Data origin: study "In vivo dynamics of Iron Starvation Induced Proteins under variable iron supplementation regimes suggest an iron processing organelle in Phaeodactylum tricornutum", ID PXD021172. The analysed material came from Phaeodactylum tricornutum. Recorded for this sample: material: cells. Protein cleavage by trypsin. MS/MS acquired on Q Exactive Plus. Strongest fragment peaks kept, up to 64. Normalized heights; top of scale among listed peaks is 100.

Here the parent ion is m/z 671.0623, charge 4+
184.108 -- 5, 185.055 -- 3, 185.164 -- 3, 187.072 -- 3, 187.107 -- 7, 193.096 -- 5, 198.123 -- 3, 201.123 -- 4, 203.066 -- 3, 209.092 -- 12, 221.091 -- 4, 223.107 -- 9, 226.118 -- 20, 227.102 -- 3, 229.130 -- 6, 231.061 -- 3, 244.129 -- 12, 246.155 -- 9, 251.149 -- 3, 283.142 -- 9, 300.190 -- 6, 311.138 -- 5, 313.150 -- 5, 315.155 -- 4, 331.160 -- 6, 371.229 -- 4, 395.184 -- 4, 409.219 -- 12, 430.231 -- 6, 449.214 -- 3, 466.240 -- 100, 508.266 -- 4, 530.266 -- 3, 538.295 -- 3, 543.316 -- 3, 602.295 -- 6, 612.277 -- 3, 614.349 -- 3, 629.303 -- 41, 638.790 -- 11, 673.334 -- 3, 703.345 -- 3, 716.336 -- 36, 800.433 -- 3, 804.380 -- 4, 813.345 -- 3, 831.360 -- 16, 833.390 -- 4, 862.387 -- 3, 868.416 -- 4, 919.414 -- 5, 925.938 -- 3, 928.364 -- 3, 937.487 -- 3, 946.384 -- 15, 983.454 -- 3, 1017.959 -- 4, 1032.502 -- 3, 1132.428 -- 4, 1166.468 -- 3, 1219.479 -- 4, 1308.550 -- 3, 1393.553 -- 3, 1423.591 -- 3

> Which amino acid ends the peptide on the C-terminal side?
Residue: arginine (R).

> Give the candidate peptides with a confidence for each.
DKSVIAWHLTHSSSGEDDSYGYAR (99%)

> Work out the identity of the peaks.
246.155 -> y_2+ +AR | 409.219 -> y_3+ +Y | 466.240 -> y_4+ +G | 629.303 -> y_5+ +Y | 315.155 -> y_5++ | 716.336 -> y_6+ +S | 831.360 -> y_7+ +D | 946.384 -> y_8+ +D | 1219.479 -> y_11+ +SGE | 1393.553 -> y_13+ +SS | 244.129 -> b_2+ +DK | 331.160 -> b_3+ +S | 430.231 -> b_4+ +V | 543.316 -> b_5+ +I | 614.349 -> b_6+ +A | 800.433 -> b_7+ +W | 937.487 -> b_8+ +H | 868.416 -> b_16++ | 925.938 -> b_17++ +D | 983.454 -> b_18++ +D | 229.130 -> y_2-NH3+ | 449.214 -> y_4-NH3+ | 612.277 -> y_5-NH3+ | 813.345 -> y_7-H2O+ | 226.118 -> b_2-H2O+ | 227.102 -> b_2-NH3+ | 313.150 -> b_3-H2O+ | 1017.959 -> b_19-H2O++ | 185.055 -> internal DS-H2O | 187.072 -> internal GE | 187.107 -> internal SV | 193.096 -> internal YG-CO | 203.066 -> internal DS | 221.091 -> internal YG | 231.061 -> internal DD | 251.149 -> internal HL | 300.190 -> internal SVI | 371.229 -> internal SVIA | 395.184 -> internal AWH | 508.266 -> internal IAWH